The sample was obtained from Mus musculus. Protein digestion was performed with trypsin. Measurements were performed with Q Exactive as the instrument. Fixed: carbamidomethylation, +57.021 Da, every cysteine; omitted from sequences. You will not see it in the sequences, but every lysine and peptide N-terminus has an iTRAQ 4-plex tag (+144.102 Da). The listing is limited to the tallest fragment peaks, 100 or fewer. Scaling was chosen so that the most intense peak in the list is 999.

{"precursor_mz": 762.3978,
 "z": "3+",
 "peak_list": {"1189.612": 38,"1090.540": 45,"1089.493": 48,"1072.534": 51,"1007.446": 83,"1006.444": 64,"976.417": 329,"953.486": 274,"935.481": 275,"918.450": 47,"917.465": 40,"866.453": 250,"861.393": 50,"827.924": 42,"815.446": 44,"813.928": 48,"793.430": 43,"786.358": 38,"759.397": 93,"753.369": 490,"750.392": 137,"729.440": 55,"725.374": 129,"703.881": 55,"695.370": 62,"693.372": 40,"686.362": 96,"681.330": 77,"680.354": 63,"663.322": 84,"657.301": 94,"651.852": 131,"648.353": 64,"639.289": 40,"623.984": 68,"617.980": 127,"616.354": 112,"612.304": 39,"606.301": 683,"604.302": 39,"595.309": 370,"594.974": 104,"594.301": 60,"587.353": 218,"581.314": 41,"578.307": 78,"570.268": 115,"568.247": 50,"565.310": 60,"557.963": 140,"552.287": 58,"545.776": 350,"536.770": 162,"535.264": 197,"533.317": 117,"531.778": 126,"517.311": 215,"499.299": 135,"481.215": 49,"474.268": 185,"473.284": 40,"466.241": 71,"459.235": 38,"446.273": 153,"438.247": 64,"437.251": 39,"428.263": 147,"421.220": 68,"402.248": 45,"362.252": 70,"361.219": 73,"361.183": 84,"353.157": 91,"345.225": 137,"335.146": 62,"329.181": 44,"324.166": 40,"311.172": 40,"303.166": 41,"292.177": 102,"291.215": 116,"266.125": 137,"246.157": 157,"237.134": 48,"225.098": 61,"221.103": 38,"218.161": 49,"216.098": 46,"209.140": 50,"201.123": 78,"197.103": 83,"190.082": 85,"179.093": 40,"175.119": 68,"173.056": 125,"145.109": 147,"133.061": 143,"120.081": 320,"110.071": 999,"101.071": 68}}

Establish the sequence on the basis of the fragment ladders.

Converting the precursor at m/z 762.3978 (3+) to neutral mass gives 2284.172 Da.

Reading from the C-terminal end, the y series starts at water plus a proton (19.018):
y1 133.061: +114.043 = N
y2 190.082: +57.021 = G
y3 303.166: +113.084 = L/I
From: last y ion; to: whole peptide (MH+); difference: 1982.01 = a gap that this step does not resolve

From the N-terminus, the b series, with one proton (1.007) as its origin:
b1 292.177: +291.170 = F with the terminal +144.10
b2 421.220: +129.043 = E
b3 535.264: +114.044 = N
b4 606.301: +71.037 = A
b5 753.369: +147.068 = F
b6 866.453: +113.084 = L/I
b7 953.486: +87.033 = S
b8 1090.540: +137.054 = H
b9 1189.612: +99.072 = V

From b 1189.612, y 303.166 and the neutral mass: 793.41 = a gap that this step does not resolve

The steps fix FENAFLSHV[793.41]LGN, where a mass stands for residues that they leave open. L = Leu or Ile.

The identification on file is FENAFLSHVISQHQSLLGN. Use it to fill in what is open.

ISQHQSL weighs 793.408, for the gap of 793.41.
Peptide mass: 2284.172 Da (calculated).

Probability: 99%
Interpreted peaks:
* 101.07 = Imm-Q
* 110.07 = Imm-H
* 120.08 = Imm-F
* 133.06 = y1
* 145.11 = tag ion
* 173.06 = y2-NH3
* 190.08 = y2
* 197.10 = int. SH-CO
* 201.12 = int. LS
* 209.14 = int. HV-CO
* 216.10 = int. SQ
* 225.10 = int. SH
* 237.13 = int. HV
* 266.13 = int. QH
* 292.18 = b1
* 303.17 = y3
* 311.17 = int. ISQ-H2O
* 324.17 = int. SHV
* 329.18 = int. ISQ
* 335.15 = int. SQH-H2O
* 353.16 = int. SQH
* 421.22 = b2
* 437.25 = int. LSHV
* 466.24 = int. ISQH
* 481.22 = int. SQHQ
* 535.26 = b3
* 536.77 = b8-H2O 2+
* 545.78 = b8 2+
* 578.31 = a4
* 595.31 = b9 2+
* 606.30 = b4
* 651.85 = b10 2+
* 686.36 = b11-H2O 2+
* 695.37 = b11 2+
* 725.37 = a5
* 750.39 = y7-H2O
* 753.37 = b5
* 759.40 = b12 2+
* 827.92 = b13 2+
* 866.45 = b6
* 953.49 = b7
* 1072.53 = b8-H2O
* 1090.54 = b8
* 1189.61 = b9